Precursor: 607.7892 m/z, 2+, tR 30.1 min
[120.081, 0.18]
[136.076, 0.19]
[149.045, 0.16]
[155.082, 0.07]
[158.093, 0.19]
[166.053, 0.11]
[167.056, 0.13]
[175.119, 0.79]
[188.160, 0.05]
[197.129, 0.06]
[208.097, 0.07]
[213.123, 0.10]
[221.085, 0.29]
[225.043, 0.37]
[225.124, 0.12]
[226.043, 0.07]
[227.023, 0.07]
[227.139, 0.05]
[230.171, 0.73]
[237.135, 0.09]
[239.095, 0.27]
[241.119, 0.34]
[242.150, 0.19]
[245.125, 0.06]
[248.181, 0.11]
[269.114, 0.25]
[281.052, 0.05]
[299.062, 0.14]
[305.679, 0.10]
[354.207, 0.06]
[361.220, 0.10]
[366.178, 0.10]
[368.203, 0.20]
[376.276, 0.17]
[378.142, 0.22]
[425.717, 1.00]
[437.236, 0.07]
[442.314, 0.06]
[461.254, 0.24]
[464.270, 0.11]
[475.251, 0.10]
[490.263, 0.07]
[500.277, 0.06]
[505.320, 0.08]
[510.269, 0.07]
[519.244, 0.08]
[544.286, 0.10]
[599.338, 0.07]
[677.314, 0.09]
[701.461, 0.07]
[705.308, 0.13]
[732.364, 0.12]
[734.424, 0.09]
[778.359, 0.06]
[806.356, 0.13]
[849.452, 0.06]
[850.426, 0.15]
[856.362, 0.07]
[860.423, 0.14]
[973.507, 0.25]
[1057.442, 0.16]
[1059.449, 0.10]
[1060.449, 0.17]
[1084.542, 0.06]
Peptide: [TMT6plex]-EC[Carbamidomethyl]GETFSR
Confidence: very strong
Modifications: a TMT 6/10/11-plex tag on the N-terminus and carbamidomethylation on C2 | Monoisotopic mass: 1213.5600 Da | Mass error: +3.1 ppm | Cleavages seen: 5 of 7 | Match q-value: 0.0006 | Protein: Paternally-expressed gene 3 protein (Peg3, Q3URU2) | Protein positions: 382-389 | Protein's organism: Mus musculus | Measured neutral mass: 1213.564 Da
Assigned peaks:
imm. F 120.081
y1-NH3+ 158.093
y1+ 175.119
cleaved tag 230.171
y2-NH3+ 245.125
y4+ 510.269
b2+ 519.244
a4+ 677.314
b4+ 705.308
a5+ 778.359
b5+ 806.356
y7+ 856.362

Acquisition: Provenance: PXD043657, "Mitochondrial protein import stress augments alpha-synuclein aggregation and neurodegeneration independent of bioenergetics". The sample was taken from Mus musculus. The peptides result from digestion with trypsin. Mass spectrometer: Orbitrap Fusion Lumos.